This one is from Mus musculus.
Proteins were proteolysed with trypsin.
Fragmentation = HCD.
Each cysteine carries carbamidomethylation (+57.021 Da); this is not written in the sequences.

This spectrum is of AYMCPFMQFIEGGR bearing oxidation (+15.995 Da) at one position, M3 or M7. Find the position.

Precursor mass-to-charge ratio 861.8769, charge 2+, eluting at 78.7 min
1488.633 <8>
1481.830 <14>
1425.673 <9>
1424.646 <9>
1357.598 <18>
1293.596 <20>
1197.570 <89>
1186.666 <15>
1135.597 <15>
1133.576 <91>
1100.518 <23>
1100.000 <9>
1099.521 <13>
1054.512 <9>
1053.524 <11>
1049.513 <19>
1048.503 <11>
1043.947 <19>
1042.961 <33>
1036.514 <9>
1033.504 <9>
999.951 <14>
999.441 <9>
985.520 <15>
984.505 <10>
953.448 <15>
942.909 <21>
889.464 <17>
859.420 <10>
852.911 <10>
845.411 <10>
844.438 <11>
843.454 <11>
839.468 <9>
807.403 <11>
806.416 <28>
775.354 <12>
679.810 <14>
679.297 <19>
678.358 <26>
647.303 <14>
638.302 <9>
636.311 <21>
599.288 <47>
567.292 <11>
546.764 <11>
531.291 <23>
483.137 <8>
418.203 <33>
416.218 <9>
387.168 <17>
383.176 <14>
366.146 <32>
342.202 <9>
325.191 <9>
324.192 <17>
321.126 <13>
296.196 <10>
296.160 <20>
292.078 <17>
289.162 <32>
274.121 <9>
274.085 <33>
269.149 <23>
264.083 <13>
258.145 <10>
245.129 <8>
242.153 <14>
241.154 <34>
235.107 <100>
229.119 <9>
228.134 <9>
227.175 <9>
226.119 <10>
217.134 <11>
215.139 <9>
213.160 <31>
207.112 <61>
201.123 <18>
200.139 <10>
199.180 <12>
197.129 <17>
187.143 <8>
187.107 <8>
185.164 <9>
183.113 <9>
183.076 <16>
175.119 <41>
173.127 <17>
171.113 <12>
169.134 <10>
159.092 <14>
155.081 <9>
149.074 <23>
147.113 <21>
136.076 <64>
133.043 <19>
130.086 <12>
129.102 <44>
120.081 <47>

Ion evidence (b3 at 366.146, y10++ at 599.288 and y10 at 1197.570) fits M7, not M3. The modification is assigned to M7: AYMCPFM[+15.9949]QFIEGGR.

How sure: firm
Peaks accounted for: {"120.081": "imm. F", "133.043": "imm. C(cam)", "136.076": "imm. Y", "175.119": "y1", "207.112": "a2", "235.107": "b2", "289.162": "y3", "366.146": "b3", "418.203": "y4", "531.291": "y5", "567.292": "y10-CH4SO++", "599.288": "y10++", "647.303": "y11-CH4SO++", "678.358": "y6", "679.297": "y11++", "806.416": "y7", "953.448": "y8", "1036.514": "y9-CH4SO", "1100.518": "y9", "1133.576": "y10-CH4SO", "1197.570": "y10", "1293.596": "y11-CH4SO", "1357.598": "y11", "1424.646": "y12-CH4SO", "1488.633": "y12"}